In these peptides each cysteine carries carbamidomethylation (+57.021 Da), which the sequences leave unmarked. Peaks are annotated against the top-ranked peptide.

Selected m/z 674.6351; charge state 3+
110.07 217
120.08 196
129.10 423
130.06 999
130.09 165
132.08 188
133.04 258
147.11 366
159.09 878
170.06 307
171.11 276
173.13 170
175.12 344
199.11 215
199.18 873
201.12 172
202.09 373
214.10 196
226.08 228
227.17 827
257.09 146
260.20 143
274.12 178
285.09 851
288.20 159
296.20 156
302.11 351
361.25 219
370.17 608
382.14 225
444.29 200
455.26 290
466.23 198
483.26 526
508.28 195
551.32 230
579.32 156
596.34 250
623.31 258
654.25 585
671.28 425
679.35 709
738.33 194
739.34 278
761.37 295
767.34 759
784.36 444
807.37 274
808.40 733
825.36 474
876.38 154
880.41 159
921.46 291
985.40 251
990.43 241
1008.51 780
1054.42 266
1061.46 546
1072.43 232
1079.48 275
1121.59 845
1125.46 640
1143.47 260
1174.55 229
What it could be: unknown
Observed mass: 2020.883 Da

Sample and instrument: Sample: Mus musculus. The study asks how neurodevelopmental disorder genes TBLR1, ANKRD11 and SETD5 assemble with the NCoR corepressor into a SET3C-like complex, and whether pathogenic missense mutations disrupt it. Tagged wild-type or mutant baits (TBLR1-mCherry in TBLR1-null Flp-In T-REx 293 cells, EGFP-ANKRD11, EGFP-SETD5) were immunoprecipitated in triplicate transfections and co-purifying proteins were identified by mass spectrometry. Sample details: strain: Flp-In T-REx 293; material: cells; genotype: TBLR1 knockout; treatment: bait: wild-type TBLR1-mCherry. Digestion was done with trypsin. Fragment ions were generated by HCD.